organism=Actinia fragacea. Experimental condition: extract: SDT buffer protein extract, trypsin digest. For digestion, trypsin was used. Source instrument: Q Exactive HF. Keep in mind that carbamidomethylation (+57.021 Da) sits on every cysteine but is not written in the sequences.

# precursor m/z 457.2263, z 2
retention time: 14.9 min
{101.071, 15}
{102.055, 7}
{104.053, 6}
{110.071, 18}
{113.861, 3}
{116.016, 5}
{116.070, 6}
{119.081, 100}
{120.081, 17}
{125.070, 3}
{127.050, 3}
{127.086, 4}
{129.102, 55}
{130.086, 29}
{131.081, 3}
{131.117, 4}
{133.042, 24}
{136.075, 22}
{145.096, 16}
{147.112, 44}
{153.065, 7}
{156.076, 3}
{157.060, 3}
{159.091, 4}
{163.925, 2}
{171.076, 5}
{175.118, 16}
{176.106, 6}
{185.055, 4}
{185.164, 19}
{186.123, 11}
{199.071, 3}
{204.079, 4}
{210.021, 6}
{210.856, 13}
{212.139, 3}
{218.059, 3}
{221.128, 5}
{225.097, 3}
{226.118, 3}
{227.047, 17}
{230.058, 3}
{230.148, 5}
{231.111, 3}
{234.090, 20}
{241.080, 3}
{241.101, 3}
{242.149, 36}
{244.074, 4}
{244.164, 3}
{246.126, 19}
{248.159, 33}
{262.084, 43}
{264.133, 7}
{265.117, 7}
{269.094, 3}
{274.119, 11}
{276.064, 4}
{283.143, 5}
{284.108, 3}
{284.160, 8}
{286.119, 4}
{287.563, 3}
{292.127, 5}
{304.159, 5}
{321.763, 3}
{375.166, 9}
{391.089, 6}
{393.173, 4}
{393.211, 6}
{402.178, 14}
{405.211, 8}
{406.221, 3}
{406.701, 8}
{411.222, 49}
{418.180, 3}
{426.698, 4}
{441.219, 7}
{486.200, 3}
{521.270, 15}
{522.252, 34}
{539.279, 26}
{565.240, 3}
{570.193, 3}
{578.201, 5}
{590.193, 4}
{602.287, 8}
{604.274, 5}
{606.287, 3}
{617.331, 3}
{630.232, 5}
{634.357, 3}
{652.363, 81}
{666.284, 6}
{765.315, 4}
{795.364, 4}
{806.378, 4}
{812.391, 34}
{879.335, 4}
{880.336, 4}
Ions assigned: 147.112 (y1); 248.159 (y2); 411.222 (y3); 539.279 (y4); 652.363 (y5); 812.391 (y6); 406.701 (y6^2); 262.084 (b2); 375.166 (b3); 666.284 (b5); 129.102 (y1-18); 130.086 (y1-17); 230.148 (y2-18); 393.211 (y3-18); 521.270 (y4-18); 522.252 (y4-17); 634.357 (y5-18); 795.364 (y6-17); 244.074 (b2-18); 486.200 (b4-17); 234.090 (a2); 242.149 (int(LQ)); 246.126 (int(CL-28)); 264.133 (int(QY-28)); 265.117 (int(YT)); 274.119 (int(CL)); 292.127 (int(QY)); 393.173 (int(QYT)); 402.178 (int(CLQ)); 405.211 (int(LQY)); 565.240 (int(CLQY)); 101.071 (immonium Q); 133.042 (immonium C(cam)); 136.075 (immonium Y)
First choice: TCLQYTK
Estimated probability: 99%
Alternative assignments: none in contention
Modified residues: only the fixed ones
Chemical formula: C39H64N10O13S
Intensity explained: 60%
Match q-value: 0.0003
Protein match: Aminopeptidase (LOC116303099, A0A6P8IPN2)
Precursor neutral mass: 912.438 Da
Stretches of unproven order: none